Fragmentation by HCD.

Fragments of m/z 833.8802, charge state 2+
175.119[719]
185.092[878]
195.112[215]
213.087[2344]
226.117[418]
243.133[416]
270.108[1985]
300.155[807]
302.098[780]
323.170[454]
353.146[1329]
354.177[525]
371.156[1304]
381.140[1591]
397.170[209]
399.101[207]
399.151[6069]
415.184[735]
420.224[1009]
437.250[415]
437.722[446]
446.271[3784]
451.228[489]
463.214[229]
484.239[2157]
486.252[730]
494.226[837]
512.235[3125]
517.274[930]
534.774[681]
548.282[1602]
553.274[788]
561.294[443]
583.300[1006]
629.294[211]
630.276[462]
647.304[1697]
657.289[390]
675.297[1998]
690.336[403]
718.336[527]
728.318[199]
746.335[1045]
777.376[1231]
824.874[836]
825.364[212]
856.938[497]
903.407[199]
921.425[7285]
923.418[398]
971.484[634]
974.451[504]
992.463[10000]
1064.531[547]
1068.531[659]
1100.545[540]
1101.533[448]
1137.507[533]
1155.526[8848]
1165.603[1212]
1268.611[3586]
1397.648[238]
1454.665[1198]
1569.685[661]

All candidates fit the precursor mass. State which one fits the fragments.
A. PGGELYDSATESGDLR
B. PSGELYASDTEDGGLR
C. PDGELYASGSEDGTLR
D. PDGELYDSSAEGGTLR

Candidate C, PDGELYASGSEDGTLR. How many b and y ions does each candidate match? 3 for A, 8 for B, 18 for C and 13 for D.

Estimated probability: 0.99
Peak identities:
y10: 992.463
y11: 1155.526
y9: 921.425
b4: 399.151
y4: 446.271
y12: 1268.611
b5: 512.235
b2: 213.087
a5: 484.239
b6: 675.297
b3: 270.108
a6: 647.304
b4-H2O: 381.140
a4: 371.156
y7: 777.376
y14: 1454.665
b7: 746.335
a2: 185.092
b5-H2O: 494.226
prec-H2O++: 824.874
internal GEL: 300.155
internal DGE: 302.098
internal DGEL: 415.184
y1: 175.119
y15: 1569.685
y11-H2O: 1137.507
a7: 718.336
y10-H2O: 974.451
y5: 561.294
internal EL: 243.133
y6: 690.336
b6-H2O: 657.289
y13: 1397.648
prec-NH3++: 825.364
b7-H2O: 728.318
y9-H2O: 903.407